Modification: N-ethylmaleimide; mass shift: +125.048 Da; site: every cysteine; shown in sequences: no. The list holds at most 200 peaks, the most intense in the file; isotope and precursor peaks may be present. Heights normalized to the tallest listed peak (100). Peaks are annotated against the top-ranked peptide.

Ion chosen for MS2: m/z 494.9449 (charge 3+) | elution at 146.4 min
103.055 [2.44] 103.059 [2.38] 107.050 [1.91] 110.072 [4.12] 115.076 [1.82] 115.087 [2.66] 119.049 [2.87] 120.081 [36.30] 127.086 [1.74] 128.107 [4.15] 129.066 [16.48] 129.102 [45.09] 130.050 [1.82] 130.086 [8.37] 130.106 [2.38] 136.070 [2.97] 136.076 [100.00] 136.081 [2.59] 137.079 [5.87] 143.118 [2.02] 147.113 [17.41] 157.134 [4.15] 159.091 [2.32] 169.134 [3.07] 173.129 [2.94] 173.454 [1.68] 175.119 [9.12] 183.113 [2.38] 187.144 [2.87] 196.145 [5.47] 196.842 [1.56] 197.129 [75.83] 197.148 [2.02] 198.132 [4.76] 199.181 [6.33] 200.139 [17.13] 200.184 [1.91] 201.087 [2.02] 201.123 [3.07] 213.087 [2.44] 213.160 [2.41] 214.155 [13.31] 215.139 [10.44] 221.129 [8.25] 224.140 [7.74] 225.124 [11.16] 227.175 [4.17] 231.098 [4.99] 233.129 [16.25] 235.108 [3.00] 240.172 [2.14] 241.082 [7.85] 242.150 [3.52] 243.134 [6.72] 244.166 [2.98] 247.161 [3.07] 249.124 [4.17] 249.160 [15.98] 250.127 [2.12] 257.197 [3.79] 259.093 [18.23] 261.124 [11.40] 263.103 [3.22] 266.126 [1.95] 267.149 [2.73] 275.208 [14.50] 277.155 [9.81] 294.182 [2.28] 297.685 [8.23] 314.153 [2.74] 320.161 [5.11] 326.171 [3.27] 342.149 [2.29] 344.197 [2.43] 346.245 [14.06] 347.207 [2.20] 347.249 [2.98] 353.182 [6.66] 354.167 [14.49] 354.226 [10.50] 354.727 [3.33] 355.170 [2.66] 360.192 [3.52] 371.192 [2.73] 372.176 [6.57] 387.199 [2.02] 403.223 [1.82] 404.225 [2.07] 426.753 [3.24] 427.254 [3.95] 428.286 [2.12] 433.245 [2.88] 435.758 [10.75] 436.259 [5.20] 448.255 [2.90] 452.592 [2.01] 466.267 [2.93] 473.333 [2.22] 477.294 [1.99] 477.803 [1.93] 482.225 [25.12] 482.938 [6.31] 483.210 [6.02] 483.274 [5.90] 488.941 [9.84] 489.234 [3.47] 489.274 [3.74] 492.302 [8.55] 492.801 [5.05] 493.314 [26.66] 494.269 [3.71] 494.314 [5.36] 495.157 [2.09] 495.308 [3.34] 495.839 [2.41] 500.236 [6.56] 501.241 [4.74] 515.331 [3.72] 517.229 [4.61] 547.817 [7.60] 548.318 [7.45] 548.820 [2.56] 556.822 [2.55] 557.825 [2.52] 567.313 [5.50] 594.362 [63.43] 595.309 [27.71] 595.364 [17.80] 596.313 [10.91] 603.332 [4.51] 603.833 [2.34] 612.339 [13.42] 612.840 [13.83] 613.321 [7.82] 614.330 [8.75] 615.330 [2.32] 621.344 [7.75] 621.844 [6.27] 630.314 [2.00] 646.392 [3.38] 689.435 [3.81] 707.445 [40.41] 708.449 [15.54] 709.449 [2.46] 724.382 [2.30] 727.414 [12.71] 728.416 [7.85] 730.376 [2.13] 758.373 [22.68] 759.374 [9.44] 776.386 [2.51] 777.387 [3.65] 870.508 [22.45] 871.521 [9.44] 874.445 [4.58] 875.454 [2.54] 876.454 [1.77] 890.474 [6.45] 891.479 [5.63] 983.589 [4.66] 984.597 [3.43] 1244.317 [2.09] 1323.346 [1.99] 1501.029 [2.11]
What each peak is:
immonium Y: 136.08
internal LT-18: 197.13
y5: 594.36
y1-18: 129.10
y6: 707.45
immonium F: 120.08
b5-18: 595.31
y4: 493.31
b4-18: 482.23
b6-18: 758.37
y7: 870.51
internal EE: 259.09
y5+i: 595.36
y1: 147.11
internal AK: 200.14
internal LY-28: 249.16
y6+i: 708.45
y2: 275.21
b3-17: 354.17
y3: 346.25
y10-18(2+)+i: 612.84
y10-18(2+): 612.34
a2: 214.16
b2-17: 225.12
b5-18+i: 596.31
y7(2+): 435.76
y6(2+): 354.23
internal LT: 215.14
precursor-18(3+): 488.94
internal LY: 277.16
b6-18+i: 759.37
y8(2+): 492.30
y1-17: 130.09
internal TF-28: 221.13
y5(2+): 297.69
internal EE-18: 241.08
b5: 613.32
y10(2+): 621.34
b2-18: 224.14
y9-18(2+): 547.82
y9-18(2+)+i: 548.32
internal IE: 243.13
b3-18: 353.18
internal IEE: 372.18
b4: 500.24
y10(2+)+i: 621.84
b4-17: 483.21
immonium Y+i: 137.08
y4+i: 494.31
y7(2+)+i: 436.26
internal TFA: 320.16
y8(2+)+i: 492.80
internal EE-28: 231.10
internal LT-18+i: 198.13
y8: 983.59
internal TF: 249.12
y6-18: 689.44
y2-18: 257.20
precursor-18(3+)+i: 489.27
b2: 242.15
y8+i: 984.60
y6(2+)+i: 354.73
y7-18(2+): 426.75
y4(2+): 247.16
y3+i: 347.25
internal TFAK: 448.26
internal LTFA: 433.25
internal LT-28: 187.14
b3: 371.19
b3-17+i: 355.17
y9-18(2+)+2i: 548.82
y9(2+): 556.82
b6: 776.39
y6+2i: 709.45
y1-18+i: 130.11
internal FAK: 347.21
Proposed sequence: QIEELYLTFAKK
Match confidence: high, 99%
Modified residues: none; Formula: C70H111N15O20; Intensity explained: 75%; Bonds covered: 10 of 11; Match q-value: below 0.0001; From protein: Spectrin alpha chain (alpha-Spec, P13395); Protein's organism: Drosophila melanogaster; Measured neutral mass: 1481.813 Da

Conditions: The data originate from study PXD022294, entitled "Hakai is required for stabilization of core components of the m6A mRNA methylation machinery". Species: Drosophila melanogaster. Sample conditions: strain: S2R+; material: cells; genotype: control knockdown (lacZ dsRNA). Enzymatic digestion was performed using trypsin. Fragmentation: HCD; instrument: Q Exactive Plus.